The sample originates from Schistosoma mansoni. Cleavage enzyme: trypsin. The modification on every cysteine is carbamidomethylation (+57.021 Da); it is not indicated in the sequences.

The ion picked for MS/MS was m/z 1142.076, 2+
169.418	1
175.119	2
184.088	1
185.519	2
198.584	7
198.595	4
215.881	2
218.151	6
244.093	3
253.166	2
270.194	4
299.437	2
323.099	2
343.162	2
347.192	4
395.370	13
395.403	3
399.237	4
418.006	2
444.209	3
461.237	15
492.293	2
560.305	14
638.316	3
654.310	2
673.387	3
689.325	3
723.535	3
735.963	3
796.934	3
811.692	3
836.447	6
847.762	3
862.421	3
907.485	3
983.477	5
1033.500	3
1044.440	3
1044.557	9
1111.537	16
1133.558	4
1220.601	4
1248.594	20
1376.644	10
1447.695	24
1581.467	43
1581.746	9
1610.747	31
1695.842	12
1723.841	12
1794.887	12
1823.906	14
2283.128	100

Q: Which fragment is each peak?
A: [(2283.128, "precursor"), (1610.747, "b13"), (1447.695, "b12"), (1248.594, "b10"), (1111.537, "b9"), (461.237, "y4"), (560.305, "y5"), (1723.841, "b14"), (1695.842, "a14"), (1376.644, "b11"), (218.151, "y2"), (836.447, "y7"), (983.477, "b8"), (347.192, "y3"), (1220.601, "a10"), (1133.558, "precursor-NH3++"), (270.194, "b2"), (399.237, "b3"), (1033.500, "b17++"), (444.209, "y4-NH3"), (673.387, "y6"), (907.485, "y8"), (244.093, "NE internal"), (862.421, "b14++"), (343.162, "VNE internal"), (253.166, "b2-NH3")]

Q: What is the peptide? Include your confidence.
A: {"IREPTQEEQHQAYIVNEAK": "99%"}

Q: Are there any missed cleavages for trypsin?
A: It contains 1, located after R2.

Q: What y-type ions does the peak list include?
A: y2, y3, y4, y5, y6, y7 and y8.

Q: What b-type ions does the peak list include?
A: b2, b3, b8, b9, b10, b11, b12, b13, b14 and b17.